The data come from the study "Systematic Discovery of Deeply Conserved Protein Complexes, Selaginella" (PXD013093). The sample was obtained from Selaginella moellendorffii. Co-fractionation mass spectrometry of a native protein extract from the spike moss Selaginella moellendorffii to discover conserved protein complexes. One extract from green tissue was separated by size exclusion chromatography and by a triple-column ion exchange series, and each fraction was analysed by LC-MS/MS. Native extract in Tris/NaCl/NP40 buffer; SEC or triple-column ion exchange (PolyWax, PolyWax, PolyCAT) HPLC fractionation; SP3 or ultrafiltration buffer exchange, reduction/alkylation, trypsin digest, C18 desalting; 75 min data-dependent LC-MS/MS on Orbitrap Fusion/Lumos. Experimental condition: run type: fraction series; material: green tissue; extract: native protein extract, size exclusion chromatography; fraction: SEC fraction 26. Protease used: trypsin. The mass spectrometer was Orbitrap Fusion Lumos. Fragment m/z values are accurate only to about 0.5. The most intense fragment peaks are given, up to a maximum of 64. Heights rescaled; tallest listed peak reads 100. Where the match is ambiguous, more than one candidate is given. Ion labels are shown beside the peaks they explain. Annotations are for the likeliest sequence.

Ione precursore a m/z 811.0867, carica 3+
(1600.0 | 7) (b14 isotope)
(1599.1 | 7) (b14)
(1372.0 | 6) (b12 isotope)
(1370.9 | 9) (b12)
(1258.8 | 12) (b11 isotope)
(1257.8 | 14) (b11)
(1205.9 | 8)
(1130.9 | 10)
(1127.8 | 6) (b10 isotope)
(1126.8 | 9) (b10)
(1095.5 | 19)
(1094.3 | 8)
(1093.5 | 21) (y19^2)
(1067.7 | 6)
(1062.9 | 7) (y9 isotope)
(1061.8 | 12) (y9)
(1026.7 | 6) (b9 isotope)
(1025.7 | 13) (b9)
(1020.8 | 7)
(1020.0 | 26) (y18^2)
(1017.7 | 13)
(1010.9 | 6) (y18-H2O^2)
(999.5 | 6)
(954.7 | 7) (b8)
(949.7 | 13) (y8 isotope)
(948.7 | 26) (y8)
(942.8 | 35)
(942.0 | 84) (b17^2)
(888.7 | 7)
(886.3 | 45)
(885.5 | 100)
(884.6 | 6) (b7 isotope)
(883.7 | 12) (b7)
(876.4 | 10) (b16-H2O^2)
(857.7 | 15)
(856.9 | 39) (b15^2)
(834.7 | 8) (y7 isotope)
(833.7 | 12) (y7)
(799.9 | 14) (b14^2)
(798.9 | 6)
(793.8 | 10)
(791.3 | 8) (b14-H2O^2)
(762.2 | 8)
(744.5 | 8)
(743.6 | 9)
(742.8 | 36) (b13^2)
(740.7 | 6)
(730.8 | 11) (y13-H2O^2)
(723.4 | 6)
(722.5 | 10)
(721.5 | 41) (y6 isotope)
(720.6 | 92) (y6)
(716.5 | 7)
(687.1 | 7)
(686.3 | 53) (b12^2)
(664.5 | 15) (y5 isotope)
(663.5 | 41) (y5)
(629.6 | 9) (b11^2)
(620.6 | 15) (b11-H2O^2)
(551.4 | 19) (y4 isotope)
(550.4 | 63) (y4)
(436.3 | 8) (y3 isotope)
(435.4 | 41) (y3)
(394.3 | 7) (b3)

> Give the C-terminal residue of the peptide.
R = arginine.

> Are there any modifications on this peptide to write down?
Negative.

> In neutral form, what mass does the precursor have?
2430.238 Da, found by subtracting 1.00728 from the m/z and multiplying the difference by 3.

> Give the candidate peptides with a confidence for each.
VFFPYTQAATMLLDLGIDPYR
Match probability: 99%